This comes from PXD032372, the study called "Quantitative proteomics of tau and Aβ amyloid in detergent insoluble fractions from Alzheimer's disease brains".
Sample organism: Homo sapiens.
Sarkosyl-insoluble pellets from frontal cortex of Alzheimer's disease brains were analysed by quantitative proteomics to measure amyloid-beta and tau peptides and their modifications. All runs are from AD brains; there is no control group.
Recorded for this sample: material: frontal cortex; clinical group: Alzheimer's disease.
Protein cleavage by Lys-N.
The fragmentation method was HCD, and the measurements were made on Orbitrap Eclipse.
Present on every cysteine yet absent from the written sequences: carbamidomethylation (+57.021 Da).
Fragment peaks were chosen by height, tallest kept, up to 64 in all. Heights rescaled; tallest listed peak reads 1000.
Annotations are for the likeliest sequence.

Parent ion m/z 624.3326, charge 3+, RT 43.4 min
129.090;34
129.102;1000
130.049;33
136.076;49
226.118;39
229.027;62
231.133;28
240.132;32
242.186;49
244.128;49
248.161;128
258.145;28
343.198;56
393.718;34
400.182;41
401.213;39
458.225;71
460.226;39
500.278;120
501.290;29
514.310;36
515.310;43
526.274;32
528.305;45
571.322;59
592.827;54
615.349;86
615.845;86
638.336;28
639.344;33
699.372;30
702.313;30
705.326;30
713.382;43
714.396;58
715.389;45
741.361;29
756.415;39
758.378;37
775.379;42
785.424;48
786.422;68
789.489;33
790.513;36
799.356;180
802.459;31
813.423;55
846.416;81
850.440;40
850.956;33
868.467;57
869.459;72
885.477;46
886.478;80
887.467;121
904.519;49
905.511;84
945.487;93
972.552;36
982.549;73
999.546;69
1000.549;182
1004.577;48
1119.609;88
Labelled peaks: 129.10 -> y1-H2O, 500.28 -> y4, 945.49 -> b9, 846.42 -> b8, 571.32 -> y5, 813.42 -> y7, 242.19 -> b2, 775.38 -> b7, 699.37 -> y6, 258.15 -> y2-NH3
First choice: KLSSTEEAVLNQAPQQK (prob. 0.90)
Elemental formula: C79H135N23O29
Monoisotopic mass: 1869.9796 Da
Precursor mass error: -1.9 ppm
Matched intensity: 34%
Protein match: Isoform 3 of Microtubule-associated protein 4 (MAP4, P27816-3)
Neutral mass: 1869.976 Da